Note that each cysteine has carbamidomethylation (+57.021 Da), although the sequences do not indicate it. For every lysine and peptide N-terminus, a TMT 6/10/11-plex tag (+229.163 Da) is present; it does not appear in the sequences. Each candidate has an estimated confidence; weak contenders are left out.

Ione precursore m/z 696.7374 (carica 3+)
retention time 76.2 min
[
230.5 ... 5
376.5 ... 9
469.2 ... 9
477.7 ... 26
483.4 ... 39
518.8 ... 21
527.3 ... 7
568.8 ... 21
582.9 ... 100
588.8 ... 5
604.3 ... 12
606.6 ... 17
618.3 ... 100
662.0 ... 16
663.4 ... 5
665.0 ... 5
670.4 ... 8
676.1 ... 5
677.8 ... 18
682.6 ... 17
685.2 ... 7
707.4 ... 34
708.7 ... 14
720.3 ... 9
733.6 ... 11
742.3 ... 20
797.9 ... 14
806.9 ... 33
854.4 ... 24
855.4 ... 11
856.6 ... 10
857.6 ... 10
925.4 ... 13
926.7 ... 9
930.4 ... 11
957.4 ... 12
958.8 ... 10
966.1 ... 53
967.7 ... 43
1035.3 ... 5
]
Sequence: FKTEAQAFTETK
Est. probability: 0.99
Calculated monoisotopic mass: 2087.1871 Da
Precursor error: +1.5 ppm
Backbone bonds with an ion: 8 of 11
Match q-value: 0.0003
Source protein: NACHT, LRR and PYD domains-containing protein 2 (NLRP2, Q9NX02)
Protein positions: 127-138
Organism: Homo sapiens
Measured neutral mass: 2087.190 Da
Assigned peaks:
- 376.5: y1+
- 606.6: y3+
- 707.4: y4+
- 854.4: y5+
- 925.4: y6+
- 527.3: y7++
- 677.8: y10++
- 618.3: b7++
- 742.3: b9++
- 806.9: b10++
- 682.6: b8-H2O++
- 855.4: y5+ isotope

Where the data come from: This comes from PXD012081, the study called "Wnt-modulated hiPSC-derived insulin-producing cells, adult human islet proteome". This sample is of Homo sapiens origin. The sample: run type: fraction series; material: hiPSC-derived pancreatic endocrine cells and adult pancreatic islets (mixed in TMT pool); extract: basic pH reversed-phase peptide fraction. The digesting enzyme was trypsin. Run on Orbitrap Fusion, fragmented with CID. Fragment tolerance: 0.5 m/z.